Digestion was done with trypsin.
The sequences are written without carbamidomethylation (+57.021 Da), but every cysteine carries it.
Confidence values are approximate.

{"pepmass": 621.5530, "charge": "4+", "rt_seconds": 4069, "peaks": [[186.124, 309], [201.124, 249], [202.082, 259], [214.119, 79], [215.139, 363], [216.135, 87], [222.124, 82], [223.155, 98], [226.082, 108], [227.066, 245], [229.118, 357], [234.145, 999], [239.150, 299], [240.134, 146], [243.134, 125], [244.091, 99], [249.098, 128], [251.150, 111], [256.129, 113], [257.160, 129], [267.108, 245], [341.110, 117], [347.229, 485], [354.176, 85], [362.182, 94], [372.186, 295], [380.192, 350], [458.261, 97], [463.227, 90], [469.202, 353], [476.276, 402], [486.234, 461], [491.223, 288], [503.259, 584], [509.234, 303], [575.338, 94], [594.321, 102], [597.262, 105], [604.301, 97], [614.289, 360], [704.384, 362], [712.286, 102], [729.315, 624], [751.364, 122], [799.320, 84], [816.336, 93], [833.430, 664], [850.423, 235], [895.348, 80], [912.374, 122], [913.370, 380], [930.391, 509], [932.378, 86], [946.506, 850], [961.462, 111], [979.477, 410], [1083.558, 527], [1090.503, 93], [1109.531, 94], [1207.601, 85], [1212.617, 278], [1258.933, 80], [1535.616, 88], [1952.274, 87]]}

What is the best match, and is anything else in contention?
KQDNQDSNVELEHLEEVELSK
ID confidence: 0.99
Could also be: -

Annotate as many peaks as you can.
y2 234.15, y3 347.23, y4 476.28, y5 575.34, y6 704.38, y7 833.43, y8 946.51, y9 1083.56, y10 1212.62, b2 257.16, b3 372.19, b4 486.23, b5 614.29, b6 729.32, b7 816.34, b8 930.39, y2-H2O 216.14, y4-H2O 458.26, b2-H2O 239.15, b2-NH3 240.13, b3-H2O 354.18, b4-NH3 469.20, b5-NH3 597.26, b6-NH3 712.29, b7-NH3 799.32, b8-H2O 912.37, b8-NH3 913.37, internal NV-CO 186.12, internal LS 201.12, internal SN 202.08, internal NV 214.12, internal EL-CO 215.14, internal HL-CO 223.16, internal VE 229.12, internal EL 243.13, internal QD 244.09, internal EH-H2O 249.10, internal HL 251.15, internal EH 267.11, internal LEH-H2O 362.18, internal LEH 380.19, internal ELEH 509.23